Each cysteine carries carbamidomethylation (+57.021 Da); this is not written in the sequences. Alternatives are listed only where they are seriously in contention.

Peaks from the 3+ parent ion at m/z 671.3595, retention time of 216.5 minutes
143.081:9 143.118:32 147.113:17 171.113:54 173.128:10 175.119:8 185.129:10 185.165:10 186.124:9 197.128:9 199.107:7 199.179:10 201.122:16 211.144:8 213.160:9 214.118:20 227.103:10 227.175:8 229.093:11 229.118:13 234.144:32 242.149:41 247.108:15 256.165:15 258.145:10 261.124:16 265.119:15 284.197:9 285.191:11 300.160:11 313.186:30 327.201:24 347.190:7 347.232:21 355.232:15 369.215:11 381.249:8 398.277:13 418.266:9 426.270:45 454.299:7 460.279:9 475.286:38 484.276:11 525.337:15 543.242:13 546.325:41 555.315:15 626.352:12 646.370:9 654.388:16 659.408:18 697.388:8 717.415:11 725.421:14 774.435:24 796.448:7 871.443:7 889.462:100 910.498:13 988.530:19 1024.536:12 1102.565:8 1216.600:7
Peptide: VAAALVEAANNVDDLAGALSK
ID confidence: 99%
Other candidates: none
Modifications: none
Calculated mass: 2011.0586 Da
Matched intensity: 74%
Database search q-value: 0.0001
Residues whose order the peaks leave open: V1-A2, E7-A8
Annotated peaks: y(1) = 147.113; y(2) = 234.144; y(3) = 347.232; y(4) = 418.266; y(5) = 475.286; y(6) = 546.325; y(7) = 659.408; y(8) = 774.435; y(9) = 889.462; y(10) = 988.530; y(11) = 1102.565; b(2) = 171.113; b(3) = 242.149; b(4) = 313.186; b(5) = 426.270; b(6) = 525.337; b(8) = 725.421; b(9) = 796.448; b(10) = 910.498; b(11) = 1024.536; y(4)-NH3^2+ = 201.122; y(9)-H2O = 871.443; a(2) = 143.118; a(4) = 285.191; a(5) = 398.277; int(AA) = 143.081; int(AL) = 185.129; int(LV-CO) = 185.165; int(NV-CO) = 186.124; int(LV) = 213.160; int(NV) = 214.118; int(NN) = 229.093; int(VE) = 229.118; int(AAL) = 256.165; int(ALV) = 284.197; int(AAAL) = 327.201; int(AALV) = 355.232

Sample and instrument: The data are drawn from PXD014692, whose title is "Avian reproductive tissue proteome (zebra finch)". The sample was taken from Taeniopygia guttata. The digesting enzyme was trypsin. Spectra were acquired by HCD fragmentation; the instrument was Q Exactive.